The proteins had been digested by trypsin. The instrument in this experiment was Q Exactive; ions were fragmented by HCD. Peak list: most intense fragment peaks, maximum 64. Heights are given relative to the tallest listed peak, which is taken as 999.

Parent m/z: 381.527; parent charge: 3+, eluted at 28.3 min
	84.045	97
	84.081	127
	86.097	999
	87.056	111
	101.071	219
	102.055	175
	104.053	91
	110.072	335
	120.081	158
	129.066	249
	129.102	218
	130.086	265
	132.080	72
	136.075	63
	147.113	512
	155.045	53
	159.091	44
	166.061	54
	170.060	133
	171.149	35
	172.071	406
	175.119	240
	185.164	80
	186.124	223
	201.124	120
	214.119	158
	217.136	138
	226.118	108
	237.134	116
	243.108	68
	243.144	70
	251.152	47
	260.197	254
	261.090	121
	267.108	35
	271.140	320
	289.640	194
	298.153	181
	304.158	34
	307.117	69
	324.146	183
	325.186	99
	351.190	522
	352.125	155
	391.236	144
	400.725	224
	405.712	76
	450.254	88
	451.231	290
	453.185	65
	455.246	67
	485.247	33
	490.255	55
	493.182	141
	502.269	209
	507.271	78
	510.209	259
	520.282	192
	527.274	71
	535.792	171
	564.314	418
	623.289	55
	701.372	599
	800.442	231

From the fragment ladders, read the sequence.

The precursor ion (m/z 381.527, charge 3+) has a neutral mass of 1141.559 Da.

We read the y series from the C-terminus, starting from water plus a proton (19.018):
y1 147.113: +128.095 = K
y2 260.197: +113.084 = L/I
y3 391.236: +131.039 = M
y4 520.282: +129.046 = E
How far from the last y ion to MH+? 622.28 = a stretch of undetermined residues

b series | from N-terminus | start H+ (1.007):
b2 324.146: +323.139 = tentatively H + W, order unknown
b3 453.185: +129.039 = E
b4 510.209: +57.024 = G
b5 623.289: +113.080 = L/I

Putting the steps together: <gap 323.139>EGLEMLK. This is not a full sequence. L stands for leucine or isoleucine, which have the same mass.

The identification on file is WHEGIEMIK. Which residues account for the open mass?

323.139 Da is WH, whose residues add up to 323.138.
Peptide mass: 1141.559 Da (calculated).

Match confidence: 0.99
Peak assignments: 84.045 imm(E-H2O) | 84.081 imm(K-NH3) | 86.097 imm(L/I) | 102.055 imm(E) | 104.053 imm(M) | 110.072 imm(H) | 129.102 y1-H2O | 130.086 y1-NH3 | 147.113 y1 | 159.091 imm(W) | 260.197 y2 | 324.146 b2 | 391.236 y3 | 453.185 b3 | 502.269 y4-H2O | 510.209 b4 | 520.282 y4 | 623.289 b5
Likely also present: AGNVVHLFER, 3+, precursor 381.21. Ions: 129.066 b2 | 175.119 y1 | 243.108 b3 | 451.231 y3 | 564.314 y4 | 701.372 y5 | 800.442 y6